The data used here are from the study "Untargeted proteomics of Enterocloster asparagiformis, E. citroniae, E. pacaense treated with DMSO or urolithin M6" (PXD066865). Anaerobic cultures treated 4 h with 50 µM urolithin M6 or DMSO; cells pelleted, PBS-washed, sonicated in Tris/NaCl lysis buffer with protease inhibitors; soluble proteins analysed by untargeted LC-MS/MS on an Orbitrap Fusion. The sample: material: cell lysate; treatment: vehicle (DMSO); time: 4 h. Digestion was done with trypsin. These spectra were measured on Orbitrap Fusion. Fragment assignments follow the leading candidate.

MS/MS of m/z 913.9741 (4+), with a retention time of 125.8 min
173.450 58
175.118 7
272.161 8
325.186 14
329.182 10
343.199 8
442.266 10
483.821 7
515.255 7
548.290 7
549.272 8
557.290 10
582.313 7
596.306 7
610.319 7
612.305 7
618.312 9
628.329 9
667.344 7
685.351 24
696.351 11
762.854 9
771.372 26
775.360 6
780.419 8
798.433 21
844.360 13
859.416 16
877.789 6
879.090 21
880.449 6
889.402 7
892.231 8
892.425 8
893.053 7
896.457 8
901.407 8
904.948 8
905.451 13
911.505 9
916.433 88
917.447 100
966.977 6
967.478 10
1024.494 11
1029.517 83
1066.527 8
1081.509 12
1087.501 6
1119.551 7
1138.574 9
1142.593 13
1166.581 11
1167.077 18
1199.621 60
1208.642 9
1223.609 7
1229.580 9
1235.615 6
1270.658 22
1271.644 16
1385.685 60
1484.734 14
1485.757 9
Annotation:
175.12 y1 +R
1119.55 y10
917.45 y17^2
966.98 y18^2 +V
1024.49 y19^2 +D
1081.51 y20^2 +N
1166.58 y22^2 +GL
896.46 y25^3 +EIL
1142.59 y33^3
582.31 b6
548.29 b11^2
1208.64 b12 +I
1270.66 y24-H2O^2
596.31 b12-NH3^2
272.16 int. VAT
329.18 int. KEA
967.48 y18^2 isotope
1167.08 y22^2 isotope
Likeliest peptide: VKEAGPSTPVEILGLNDVPNAGEVFVATESEKEAR - 90%
Chemical formula: C159H258N42O56; Explained intensity: 26%; Backbone bonds with an ion: 12 of 34; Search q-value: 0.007; Protein match: Translation initiation factor IF-2 (infB, A0ABV2G4P3); Taxon: Enterocloster citroniae; Observed mass: 3651.867 Da; Order taken from the database: V1-K2, E3-P6, S7-V10, G14-L15, P19-F25, V26-A34